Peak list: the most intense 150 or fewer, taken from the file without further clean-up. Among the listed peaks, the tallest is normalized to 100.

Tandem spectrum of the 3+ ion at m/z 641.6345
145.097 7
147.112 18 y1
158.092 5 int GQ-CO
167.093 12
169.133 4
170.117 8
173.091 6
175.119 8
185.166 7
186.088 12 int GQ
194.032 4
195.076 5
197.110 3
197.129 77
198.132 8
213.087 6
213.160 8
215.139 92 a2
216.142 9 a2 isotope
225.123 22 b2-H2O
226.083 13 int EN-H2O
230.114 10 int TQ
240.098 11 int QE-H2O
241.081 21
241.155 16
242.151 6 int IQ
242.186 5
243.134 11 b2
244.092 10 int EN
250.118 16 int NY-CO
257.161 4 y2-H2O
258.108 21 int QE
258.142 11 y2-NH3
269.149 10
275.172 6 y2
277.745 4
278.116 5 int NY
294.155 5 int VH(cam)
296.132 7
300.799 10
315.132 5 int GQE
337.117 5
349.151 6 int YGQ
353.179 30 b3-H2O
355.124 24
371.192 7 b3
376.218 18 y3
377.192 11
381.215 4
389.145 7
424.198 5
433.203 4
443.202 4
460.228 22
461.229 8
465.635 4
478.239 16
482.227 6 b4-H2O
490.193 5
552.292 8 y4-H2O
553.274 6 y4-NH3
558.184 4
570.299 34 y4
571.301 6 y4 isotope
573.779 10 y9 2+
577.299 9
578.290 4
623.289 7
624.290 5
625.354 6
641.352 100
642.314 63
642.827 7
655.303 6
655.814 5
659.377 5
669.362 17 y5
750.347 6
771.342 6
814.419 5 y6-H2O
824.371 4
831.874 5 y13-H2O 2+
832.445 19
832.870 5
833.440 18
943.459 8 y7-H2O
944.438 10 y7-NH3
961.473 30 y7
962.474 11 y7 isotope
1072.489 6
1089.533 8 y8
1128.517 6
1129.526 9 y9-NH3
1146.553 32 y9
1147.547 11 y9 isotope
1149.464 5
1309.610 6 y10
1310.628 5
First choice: EIQENYGQEYVH(cam)TQK
Probability: 0.90
Alternatives: n/a
Modified residues: carbamidomethylation on H12
Formula: C83H123N23O30
Precursor mass error: +0.5 ppm
Intensity explained: 47%
Organism: Rattus norvegicus
Order not fixed by the main ion series: E1-I2, E4-N5, E9-Y10

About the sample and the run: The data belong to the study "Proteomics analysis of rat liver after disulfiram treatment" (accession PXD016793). The biological material was derived from Rattus norvegicus. Experimental condition: strain: Sprague-Dawley; material: liver; treatment: disulfiram; dose: 100 mg/kg body weight; medium: standard diet; time: 12 weeks. Proteolysis: trypsin. Mass spectrometer Q Exactive, fragmentation HCD.